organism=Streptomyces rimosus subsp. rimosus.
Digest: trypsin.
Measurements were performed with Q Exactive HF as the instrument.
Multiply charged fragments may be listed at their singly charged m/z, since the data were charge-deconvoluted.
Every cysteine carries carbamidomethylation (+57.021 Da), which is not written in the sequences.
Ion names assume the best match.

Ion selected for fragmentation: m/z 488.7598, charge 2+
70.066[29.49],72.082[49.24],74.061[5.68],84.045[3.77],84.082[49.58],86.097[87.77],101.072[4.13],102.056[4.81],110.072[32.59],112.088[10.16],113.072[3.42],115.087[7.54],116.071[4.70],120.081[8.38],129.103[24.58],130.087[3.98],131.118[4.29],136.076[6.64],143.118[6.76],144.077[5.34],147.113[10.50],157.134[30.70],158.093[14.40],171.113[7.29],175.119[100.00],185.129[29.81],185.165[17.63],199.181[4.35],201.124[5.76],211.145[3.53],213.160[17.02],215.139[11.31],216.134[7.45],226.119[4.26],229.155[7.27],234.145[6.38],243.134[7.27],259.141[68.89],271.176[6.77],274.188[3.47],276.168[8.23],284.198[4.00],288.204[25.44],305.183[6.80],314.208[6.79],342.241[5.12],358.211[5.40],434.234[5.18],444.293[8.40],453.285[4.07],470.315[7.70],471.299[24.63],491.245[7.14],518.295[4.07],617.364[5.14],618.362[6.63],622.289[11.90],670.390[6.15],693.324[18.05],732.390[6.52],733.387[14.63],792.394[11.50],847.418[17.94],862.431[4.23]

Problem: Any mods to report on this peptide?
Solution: No, none to report.

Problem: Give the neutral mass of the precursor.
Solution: Computed: 975.505 Da. Method: (m/z − 1.00728) × 2.

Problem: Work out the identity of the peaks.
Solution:
immonium V: 72.082
immonium E-H2O: 84.045
immonium K-NH3: 84.082
immonium L/I: 86.097
immonium E: 102.056
y1-H2O: 129.103
y1-NH3: 130.087
y1: 147.113
a2: 157.134
b2: 185.129
y2-H2O: 216.134
y2: 234.145
b3: 284.198
y3: 305.183
y5: 491.245
y6: 622.289
y7: 693.324
y8: 792.394

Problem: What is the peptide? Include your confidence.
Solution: ALVAMGEASK, 0.99